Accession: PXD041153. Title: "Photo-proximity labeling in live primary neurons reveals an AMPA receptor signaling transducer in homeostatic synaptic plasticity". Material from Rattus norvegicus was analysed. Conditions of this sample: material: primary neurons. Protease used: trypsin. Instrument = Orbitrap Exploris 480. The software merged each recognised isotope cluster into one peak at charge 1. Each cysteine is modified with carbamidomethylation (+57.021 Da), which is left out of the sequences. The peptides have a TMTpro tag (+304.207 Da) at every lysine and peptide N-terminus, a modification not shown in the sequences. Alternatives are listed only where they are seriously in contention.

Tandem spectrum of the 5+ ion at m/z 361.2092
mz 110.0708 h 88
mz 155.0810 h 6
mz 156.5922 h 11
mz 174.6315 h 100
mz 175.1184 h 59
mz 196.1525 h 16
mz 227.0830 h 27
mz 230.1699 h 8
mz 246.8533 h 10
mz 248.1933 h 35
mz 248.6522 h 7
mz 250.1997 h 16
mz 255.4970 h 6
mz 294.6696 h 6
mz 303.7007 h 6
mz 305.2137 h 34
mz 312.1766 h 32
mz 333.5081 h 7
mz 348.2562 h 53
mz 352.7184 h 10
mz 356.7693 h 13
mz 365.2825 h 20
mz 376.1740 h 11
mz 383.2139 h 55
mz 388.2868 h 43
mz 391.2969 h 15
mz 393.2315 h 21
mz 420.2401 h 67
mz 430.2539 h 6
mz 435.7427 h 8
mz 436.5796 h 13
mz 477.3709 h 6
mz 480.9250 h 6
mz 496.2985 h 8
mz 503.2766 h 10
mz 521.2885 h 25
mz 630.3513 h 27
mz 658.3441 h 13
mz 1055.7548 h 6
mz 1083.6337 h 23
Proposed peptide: DTHKSEIAHR
Match probability: 99%
Mods: only the fixed ones
Molecular formula: C65[13C]14H130N20[15N]4O23
Precursor mass error: +0.2 ppm
Share of listed intensity explained: 49%
Backbone bonds with an ion: 8 of 9
Protein: Albumin (ALB, P02769)
Residues: 25-34
Fragment annotation:
mz 110.0708 h 88 id Imm-H
mz 155.0810 h 6 id ?
mz 156.5922 h 11 id y2 2+
mz 174.6315 h 100 id ?
mz 175.1184 h 59 id y1
mz 196.1525 h 16 id ?
mz 227.0830 h 27 id ?
mz 230.1699 h 8 id ?
mz 246.8533 h 10 id ?
mz 248.1933 h 35 id ?
mz 248.6522 h 7 id y4 2+
mz 250.1997 h 16 id ?
mz 255.4970 h 6 id ?
mz 294.6696 h 6 id ?
mz 303.7007 h 6 id ?
mz 305.2137 h 34 id intact tag
mz 312.1766 h 32 id y2
mz 333.5081 h 7 id ?
mz 348.2562 h 53 id ?
mz 352.7184 h 10 id ?
mz 356.7693 h 13 id ?
mz 365.2825 h 20 id ?
mz 376.1740 h 11 id ?
mz 383.2139 h 55 id y3
mz 388.2868 h 43 id ?
mz 391.2969 h 15 id ?
mz 393.2315 h 21 id b5 3+
mz 420.2401 h 67 id b1
mz 430.2539 h 6 id ?
mz 435.7427 h 8 id ?
mz 436.5796 h 13 id ?
mz 477.3709 h 6 id ?
mz 480.9250 h 6 id ?
mz 496.2985 h 8 id y4
mz 503.2766 h 10 id b2-H2O
mz 521.2885 h 25 id b2
mz 630.3513 h 27 id a3
mz 658.3441 h 13 id b3
mz 1055.7548 h 6 id ?
mz 1083.6337 h 23 id ?